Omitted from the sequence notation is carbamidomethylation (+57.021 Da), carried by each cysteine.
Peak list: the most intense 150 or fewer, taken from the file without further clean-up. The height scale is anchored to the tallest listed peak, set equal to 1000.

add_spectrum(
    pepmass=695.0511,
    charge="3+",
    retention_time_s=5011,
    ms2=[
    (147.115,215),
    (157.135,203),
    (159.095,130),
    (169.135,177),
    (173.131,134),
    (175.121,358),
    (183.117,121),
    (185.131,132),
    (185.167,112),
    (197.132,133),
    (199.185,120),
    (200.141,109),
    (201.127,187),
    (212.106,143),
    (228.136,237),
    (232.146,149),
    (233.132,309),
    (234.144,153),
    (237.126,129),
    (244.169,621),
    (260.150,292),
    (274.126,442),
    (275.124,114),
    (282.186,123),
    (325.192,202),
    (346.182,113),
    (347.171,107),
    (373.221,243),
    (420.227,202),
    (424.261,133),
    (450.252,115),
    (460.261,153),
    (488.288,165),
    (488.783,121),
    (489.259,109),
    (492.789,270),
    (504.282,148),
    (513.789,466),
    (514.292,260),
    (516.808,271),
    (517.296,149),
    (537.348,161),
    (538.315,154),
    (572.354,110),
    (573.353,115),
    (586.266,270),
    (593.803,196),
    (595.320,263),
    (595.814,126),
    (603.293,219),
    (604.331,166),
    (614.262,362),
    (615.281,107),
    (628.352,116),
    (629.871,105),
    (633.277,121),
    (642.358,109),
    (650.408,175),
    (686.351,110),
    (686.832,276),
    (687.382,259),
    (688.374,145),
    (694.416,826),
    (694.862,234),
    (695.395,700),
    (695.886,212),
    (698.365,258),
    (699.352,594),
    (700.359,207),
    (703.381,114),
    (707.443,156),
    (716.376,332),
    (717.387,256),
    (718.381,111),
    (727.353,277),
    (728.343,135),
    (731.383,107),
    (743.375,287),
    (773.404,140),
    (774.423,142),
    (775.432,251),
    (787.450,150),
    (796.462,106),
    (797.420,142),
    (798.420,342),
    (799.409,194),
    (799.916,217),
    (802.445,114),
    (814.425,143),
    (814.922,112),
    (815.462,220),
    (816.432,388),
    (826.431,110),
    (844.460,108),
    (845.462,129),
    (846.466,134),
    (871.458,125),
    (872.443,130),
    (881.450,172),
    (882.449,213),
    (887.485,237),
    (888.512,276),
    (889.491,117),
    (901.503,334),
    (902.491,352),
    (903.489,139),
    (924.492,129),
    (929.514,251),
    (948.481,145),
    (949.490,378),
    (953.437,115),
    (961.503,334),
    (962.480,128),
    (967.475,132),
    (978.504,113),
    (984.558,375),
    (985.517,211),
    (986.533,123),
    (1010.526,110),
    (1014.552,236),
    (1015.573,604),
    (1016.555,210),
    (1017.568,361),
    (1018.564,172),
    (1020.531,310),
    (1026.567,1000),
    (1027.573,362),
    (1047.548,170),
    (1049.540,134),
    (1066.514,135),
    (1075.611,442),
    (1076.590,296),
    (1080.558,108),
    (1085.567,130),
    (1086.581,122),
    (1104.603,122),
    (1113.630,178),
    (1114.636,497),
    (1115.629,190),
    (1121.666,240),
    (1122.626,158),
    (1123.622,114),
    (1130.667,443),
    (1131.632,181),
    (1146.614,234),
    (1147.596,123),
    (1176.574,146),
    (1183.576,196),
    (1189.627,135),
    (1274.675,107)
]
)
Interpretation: IADINLRTEPSANSLAIER
Match confidence: highly likely
Modified residues: none
Molecular formula: C88H151N27O31
Calculated mass: 2082.1069 Da
Mass error: +11.8 ppm
Species: Homo sapiens
Measured neutral mass: 2082.131 Da
Fragment matches: 157.135 [a2]; 175.121 [y1]; 185.131 [b2]; 488.288 [y4]; 513.789 [b9²⁺]; 514.292 [b9²⁺ 13C]; 593.803 [y11²⁺]; 698.365 [b13²⁺]; 796.462 [b7]; 798.420 [b15²⁺]; 802.445 [y7]; 985.517 [y18²⁺]; 1026.567 [b9]; 1027.573 [b9 13C]

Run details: The sample was taken from Homo sapiens. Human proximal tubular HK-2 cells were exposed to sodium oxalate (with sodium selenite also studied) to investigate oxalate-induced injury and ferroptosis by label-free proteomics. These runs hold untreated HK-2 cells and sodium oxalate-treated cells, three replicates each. Protein digestion was performed with trypsin. Which instrument and fragmentation? Q Exactive and HCD.